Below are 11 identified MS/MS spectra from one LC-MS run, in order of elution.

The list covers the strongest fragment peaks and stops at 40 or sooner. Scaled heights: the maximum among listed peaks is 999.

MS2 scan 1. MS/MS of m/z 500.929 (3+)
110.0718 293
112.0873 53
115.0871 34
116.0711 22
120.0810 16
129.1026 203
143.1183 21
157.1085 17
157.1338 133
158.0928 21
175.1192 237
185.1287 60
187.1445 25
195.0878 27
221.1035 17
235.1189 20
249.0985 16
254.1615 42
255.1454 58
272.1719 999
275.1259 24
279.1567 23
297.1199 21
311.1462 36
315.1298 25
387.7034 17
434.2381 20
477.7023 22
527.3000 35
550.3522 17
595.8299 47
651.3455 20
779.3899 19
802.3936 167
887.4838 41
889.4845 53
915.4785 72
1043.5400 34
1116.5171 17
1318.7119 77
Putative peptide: IAQHTHNLQADPR 99%
Peaks accounted for: Imm-H = 110.07 | Imm-R-NH3 = 112.09 | y1-H2O = 157.11 | a2 = 157.13 | y1-NH3 = 158.09 | y1 = 175.12 | b2 = 185.13 | y2-H2O = 254.16 | y2-NH3 = 255.15 | y2 = 272.17 | internal QAD = 315.13 | b7 = 802.39 | a8 = 887.48 | b8 = 915.48 | b9 = 1043.54

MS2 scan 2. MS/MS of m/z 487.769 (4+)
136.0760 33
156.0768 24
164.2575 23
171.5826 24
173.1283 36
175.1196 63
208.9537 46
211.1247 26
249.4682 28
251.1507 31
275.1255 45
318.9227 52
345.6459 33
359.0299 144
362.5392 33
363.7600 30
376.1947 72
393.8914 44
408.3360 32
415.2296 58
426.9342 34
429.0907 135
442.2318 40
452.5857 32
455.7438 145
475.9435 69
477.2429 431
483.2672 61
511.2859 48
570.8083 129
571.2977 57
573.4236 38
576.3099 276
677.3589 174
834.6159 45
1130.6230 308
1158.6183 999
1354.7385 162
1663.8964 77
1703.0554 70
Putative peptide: GGSKKRPFYHLTVTNSR 90%
Peaks accounted for: Imm-Y = 136.08 | y1 = 175.12 | internal HL = 251.15 | y3 = 376.19 | y8-NH3²⁺ = 455.74 | y4 = 477.24 | p-H2O⁴⁺ = 483.27 | b9²⁺ = 511.29 | b10-H2O²⁺ = 570.81 | b10-NH3²⁺ = 571.30 | y5 = 576.31 | y6 = 677.36 | a10 = 1130.62 | b10 = 1158.62 | b12-H2O = 1354.74

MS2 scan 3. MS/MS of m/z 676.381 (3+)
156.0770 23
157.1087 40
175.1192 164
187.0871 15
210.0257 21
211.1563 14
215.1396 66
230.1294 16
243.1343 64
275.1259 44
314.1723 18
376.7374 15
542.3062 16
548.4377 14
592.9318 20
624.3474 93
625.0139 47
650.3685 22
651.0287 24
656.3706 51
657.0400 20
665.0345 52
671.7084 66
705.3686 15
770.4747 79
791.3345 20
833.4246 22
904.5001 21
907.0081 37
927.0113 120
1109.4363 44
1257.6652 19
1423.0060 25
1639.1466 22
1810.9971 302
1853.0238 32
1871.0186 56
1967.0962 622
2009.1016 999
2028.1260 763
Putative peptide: RVGGATYQVPVEVRPSRR 90%
Peaks accounted for: y1-H2O = 157.11 | y1 = 175.12 | y6-H2O²⁺ = 376.74 | b6 = 542.31 | y17³⁺ = 624.35 | b7 = 705.37 | y6 = 770.47 | b8 = 833.42 | b17²⁺ = 927.01 | b12 = 1257.67 | b17 = 1853.02 | y17 = 1871.02

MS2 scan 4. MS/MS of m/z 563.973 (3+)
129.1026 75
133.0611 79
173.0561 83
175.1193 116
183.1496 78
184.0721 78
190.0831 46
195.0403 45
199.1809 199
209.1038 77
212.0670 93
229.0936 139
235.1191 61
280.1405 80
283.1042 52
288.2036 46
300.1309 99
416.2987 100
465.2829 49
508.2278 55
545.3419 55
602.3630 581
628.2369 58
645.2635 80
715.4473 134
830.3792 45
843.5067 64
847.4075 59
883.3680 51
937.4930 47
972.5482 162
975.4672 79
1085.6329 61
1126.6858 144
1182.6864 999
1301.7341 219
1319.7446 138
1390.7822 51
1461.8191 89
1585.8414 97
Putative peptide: NNAAHPIEQIGEKLR 99%
Peaks accounted for: y1 = 175.12 | internal AH = 209.10 | b2-NH3 = 212.07 | b2 = 229.09 | internal HP = 235.12 | internal AAH = 280.14 | b3-NH3 = 283.10 | y2 = 288.20 | b3 = 300.13 | y3 = 416.30 | b5 = 508.23 | y4 = 545.34 | y5 = 602.36 | y6 = 715.45 | b8-NH3 = 830.38 | y7 = 843.51 | b8 = 847.41 | y8 = 972.55 | b9 = 975.47 | y9 = 1085.63 | y10 = 1182.69 | y11-H2O = 1301.73 | y11 = 1319.74 | y12 = 1390.78 | y13 = 1461.82

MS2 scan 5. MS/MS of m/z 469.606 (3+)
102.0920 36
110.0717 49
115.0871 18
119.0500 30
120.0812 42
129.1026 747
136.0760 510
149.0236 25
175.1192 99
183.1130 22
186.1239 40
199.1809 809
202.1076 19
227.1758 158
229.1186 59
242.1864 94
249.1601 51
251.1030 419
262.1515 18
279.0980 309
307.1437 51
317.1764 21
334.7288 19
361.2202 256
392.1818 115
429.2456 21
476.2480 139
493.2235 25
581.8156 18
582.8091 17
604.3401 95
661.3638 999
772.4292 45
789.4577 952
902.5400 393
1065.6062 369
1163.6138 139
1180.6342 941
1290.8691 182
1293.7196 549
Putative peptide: LLDYLKGKDVSR 99%
Peaks accounted for: Imm-Y = 136.08 | y1 = 175.12 | internal KG = 186.12 | a2 = 199.18 | b2 = 227.18 | internal LD = 229.12 | internal LK = 242.19 | internal DY-CO = 251.10 | y2 = 262.15 | internal DY = 279.10 | y3 = 361.22 | internal LDY = 392.18 | internal KGKD = 429.25 | y4 = 476.25 | y10-H2O²⁺ = 581.82 | y5 = 604.34 | y6 = 661.36 | y7-NH3 = 772.43 | y7 = 789.46 | y8 = 902.54 | y9 = 1065.61 | y10-NH3 = 1163.61 | y10 = 1180.63 | y11 = 1293.72

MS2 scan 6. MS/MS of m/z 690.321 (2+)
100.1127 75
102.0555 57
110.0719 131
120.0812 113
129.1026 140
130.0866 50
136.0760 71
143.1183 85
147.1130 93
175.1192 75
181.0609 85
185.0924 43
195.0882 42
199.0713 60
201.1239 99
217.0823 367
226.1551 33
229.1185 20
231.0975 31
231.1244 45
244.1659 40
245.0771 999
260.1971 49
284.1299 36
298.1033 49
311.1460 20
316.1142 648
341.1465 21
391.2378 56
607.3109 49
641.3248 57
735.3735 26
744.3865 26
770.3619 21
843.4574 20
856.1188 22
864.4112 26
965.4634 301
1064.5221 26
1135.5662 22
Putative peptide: DEAVTEQSEMLK 99%
Peaks accounted for: Imm-E = 102.06 | y1-H2O = 129.10 | y1-NH3 = 130.09 | y1 = 147.11 | internal VT = 201.12 | a2 = 217.08 | internal TE = 231.10 | b2 = 245.08 | y2 = 260.20 | b3-H2O = 298.10 | b3 = 316.11 | y3 = 391.24 | y5 = 607.31 | y6 = 735.37 | y7 = 864.41 | y8 = 965.46 | y9 = 1064.52 | y10 = 1135.57

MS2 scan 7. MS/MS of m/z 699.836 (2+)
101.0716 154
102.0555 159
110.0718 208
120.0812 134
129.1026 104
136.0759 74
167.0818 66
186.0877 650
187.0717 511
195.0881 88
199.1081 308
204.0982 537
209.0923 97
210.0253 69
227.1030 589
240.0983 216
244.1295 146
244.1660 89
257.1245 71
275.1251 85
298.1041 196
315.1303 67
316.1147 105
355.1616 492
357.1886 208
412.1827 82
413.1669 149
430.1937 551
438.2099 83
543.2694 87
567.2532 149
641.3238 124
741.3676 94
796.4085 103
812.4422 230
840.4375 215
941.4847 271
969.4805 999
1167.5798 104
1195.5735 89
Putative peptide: AERWPTVEPEQG 99%
Peaks accounted for: Imm-Q = 101.07 | Imm-E = 102.06 | y2-H2O = 186.09 | y2-NH3 = 187.07 | internal PT = 199.11 | y2 = 204.10 | internal EP-H2O = 209.09 | internal EP = 227.10 | y3-H2O = 315.13 | y3-NH3 = 316.11 | internal PEQ = 355.16 | b3 = 357.19 | y4-H2O = 412.18 | y4-NH3 = 413.17 | y4 = 430.19 | b4 = 543.27 | b6 = 741.37 | a7 = 812.44 | b7 = 840.44 | a8 = 941.48 | b8 = 969.48 | a10 = 1167.58 | b10 = 1195.57

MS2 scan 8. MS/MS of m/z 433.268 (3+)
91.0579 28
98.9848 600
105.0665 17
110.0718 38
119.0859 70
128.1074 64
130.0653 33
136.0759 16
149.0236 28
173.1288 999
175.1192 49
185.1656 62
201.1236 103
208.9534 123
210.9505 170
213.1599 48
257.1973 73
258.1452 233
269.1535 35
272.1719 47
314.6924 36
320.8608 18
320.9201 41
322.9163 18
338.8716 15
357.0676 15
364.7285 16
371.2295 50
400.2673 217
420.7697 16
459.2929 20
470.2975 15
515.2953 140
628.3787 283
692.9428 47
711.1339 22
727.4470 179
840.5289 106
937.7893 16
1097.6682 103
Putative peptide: SISGILVLDKPR 99%
Peaks accounted for: a2 = 173.13 | y1 = 175.12 | internal LV-CO = 185.17 | b2 = 201.12 | internal LV = 213.16 | internal ISG = 258.15 | y2 = 272.17 | y5²⁺ = 314.69 | internal ISGI = 371.23 | y3 = 400.27 | y7²⁺ = 420.77 | y4 = 515.30 | y5 = 628.38 | y6 = 727.45 | y7 = 840.53 | y10 = 1097.67

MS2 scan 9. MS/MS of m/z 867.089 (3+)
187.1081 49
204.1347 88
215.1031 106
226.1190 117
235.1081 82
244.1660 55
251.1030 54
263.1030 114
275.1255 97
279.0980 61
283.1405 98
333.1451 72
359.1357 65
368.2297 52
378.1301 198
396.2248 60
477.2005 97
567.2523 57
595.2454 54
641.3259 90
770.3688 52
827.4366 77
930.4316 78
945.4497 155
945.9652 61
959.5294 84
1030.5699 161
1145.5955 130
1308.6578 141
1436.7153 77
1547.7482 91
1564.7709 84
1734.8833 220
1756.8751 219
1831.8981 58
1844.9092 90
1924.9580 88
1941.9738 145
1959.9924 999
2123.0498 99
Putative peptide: VDFDYPQGLQQYDAGTVVRGADGK 90%
Peaks accounted for: a2 = 187.11 | y2 = 204.13 | b2 = 215.10 | internal PQ = 226.12 | internal DF-CO = 235.11 | internal DY-CO = 251.10 | internal DF = 263.10 | internal DY = 279.10 | internal PQG = 283.14 | internal DFD = 378.13 | internal PQGL = 396.22 | b4 = 477.20 | y10 = 959.53 | y11 = 1030.57 | y12 = 1145.60 | y13 = 1308.66 | y14 = 1436.72 | y15-NH3 = 1547.75 | y15 = 1564.77 | y17 = 1734.88 | y19-H2O = 1941.97 | y19 = 1959.99 | y20 = 2123.05

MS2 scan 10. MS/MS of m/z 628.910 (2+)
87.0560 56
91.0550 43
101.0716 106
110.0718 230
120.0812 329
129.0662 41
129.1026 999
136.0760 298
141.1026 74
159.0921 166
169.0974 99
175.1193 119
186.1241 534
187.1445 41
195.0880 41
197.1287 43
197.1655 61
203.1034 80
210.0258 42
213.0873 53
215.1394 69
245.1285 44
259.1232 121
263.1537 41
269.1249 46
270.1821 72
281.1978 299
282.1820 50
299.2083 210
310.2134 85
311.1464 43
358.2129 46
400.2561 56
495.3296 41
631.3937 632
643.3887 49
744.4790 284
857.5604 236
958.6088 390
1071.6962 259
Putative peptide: GKLTLLPFLVR 99%
Peaks accounted for: Imm-F = 120.08 | b2-NH3 = 169.10 | y1 = 175.12 | b2 = 186.12 | internal LT-CO = 187.14 | internal LT-H2O = 197.13 | internal LT = 215.14 | internal PF = 245.13 | b3-H2O = 281.20 | b3-NH3 = 282.18 | b3 = 299.21 | internal LPF = 358.21 | b4 = 400.26 | b5-H2O = 495.33 | y5 = 631.39 | y6 = 744.48 | y7 = 857.56 | y8 = 958.61 | y9 = 1071.70

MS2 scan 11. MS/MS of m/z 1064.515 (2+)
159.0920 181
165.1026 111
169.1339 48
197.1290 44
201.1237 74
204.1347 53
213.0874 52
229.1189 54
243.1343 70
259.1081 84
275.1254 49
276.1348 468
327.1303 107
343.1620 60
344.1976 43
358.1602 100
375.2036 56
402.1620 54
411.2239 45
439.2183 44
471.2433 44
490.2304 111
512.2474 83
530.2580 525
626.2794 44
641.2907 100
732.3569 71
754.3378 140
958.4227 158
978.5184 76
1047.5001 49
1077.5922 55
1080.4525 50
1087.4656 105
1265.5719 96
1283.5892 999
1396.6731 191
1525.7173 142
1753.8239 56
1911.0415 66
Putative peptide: FQVDIELPVEGGGEQPGGDGK 99%
Peaks accounted for: internal PV-CO = 169.13 | internal PV = 197.13 | internal DI-CO = 201.12 | y2 = 204.13 | internal DI = 229.12 | internal IE = 243.13 | b2-NH3 = 259.11 | b2 = 276.13 | internal PGGD = 327.13 | internal QVD = 343.16 | internal DIE = 358.16 | b3 = 375.20 | internal DIEL = 471.24 | b4 = 490.23 | y6-H2O = 512.25 | y6 = 530.26 | y7-NH3 = 641.29 | b6 = 732.36 | y11 = 958.42 | y12 = 1087.47 | y14-H2O = 1265.57 | y14 = 1283.59 | y15 = 1396.67 | y16 = 1525.72 | y18 = 1753.82

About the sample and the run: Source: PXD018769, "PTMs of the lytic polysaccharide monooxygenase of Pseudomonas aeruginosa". Biological source: Pseudomonas aeruginosa. Post-translational modifications of the lytic polysaccharide monooxygenase CbpD from Pseudomonas aeruginosa were characterised by mass spectrometry. The purified protein was digested with trypsin or chymotrypsin. CbpD digested in solution with trypsin or chymotrypsin; peptides desalted on C18 ZipTips in 0.1% TFA; nano HPLC coupled to Q Exactive orbitrap. Sample conditions: material: purified CbpD protein. Protein digestion was performed with trypsin. Instrument: Q Exactive.